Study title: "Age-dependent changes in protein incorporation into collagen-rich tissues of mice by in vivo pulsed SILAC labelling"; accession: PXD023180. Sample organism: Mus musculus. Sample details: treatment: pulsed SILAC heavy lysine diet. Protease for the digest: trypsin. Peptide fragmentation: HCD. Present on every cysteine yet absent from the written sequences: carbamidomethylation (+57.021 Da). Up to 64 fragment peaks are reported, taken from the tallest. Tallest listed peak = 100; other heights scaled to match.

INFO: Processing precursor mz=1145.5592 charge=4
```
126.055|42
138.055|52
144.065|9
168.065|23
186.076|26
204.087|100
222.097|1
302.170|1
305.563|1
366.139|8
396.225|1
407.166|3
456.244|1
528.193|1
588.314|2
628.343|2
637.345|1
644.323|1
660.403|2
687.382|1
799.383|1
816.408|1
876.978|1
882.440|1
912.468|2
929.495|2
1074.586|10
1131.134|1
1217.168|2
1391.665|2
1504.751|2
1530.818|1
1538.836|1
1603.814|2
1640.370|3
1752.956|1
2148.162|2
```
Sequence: not identified
Precursor neutral mass: 4578.208 Da